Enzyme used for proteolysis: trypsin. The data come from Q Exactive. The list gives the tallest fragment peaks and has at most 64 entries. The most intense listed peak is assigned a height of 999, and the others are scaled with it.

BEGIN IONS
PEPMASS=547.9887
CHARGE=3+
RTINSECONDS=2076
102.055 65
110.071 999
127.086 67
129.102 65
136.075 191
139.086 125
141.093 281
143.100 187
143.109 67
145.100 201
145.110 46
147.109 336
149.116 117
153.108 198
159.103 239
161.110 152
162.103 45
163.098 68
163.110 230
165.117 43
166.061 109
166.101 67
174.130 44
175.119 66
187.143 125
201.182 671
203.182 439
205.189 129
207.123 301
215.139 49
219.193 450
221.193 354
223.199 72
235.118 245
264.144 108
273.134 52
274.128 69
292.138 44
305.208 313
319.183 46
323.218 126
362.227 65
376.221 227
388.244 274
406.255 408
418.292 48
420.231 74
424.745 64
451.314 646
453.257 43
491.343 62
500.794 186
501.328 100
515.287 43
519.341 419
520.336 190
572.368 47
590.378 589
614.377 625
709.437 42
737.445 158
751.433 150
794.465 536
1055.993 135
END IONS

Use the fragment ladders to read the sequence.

The 3+ precursor at m/z 547.9887 corresponds to a neutral mass of 1640.944 Da.

y ladder, starting at 19.018 for water plus a proton, read from the C-terminus:
y1 451.314: +432.296 = K(+304.21)
y2 614.377: +163.063 = Y
y3 751.433: +137.056 = H
The whole peptide (MH+) lies 890.52 above the last y ion, matching an open gap

From a start of one proton (1.007), the b ions read from the N-terminal end:
b1 406.255: +405.248 = T with the terminal +304.21
b2 519.341: +113.086 = L/I
b3 590.378: +71.037 = A
b4 737.445: +147.067 = F
b5 794.465: +57.020 = G

Between the cleavages of b 794.465 and y 751.433, by the precursor mass: 97.06 = P

So the match is (+304.21)-TIAFGPHYK(+304.21), and its mass works out to 1640.950 Da. The mass differences alone cannot distinguish L from I.

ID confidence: 0.99
Labelled peaks: 110.071 [imm. H] | 136.075 [imm. Y] | 207.123 [internal PH-CO] | 235.118 [internal PH] | 292.138 [internal GPH] | 305.208 [whole tag] | 376.221 [y3++] | 406.255 [b1] | 424.745 [y4++] | 451.314 [y1] | 453.257 [y5++] | 491.343 [a2] | 501.328 [b2-H2O] | 519.341 [b2] | 572.368 [b3-H2O] | 590.378 [b3] | 614.377 [y2] | 737.445 [b4] | 751.433 [y3] | 794.465 [b5]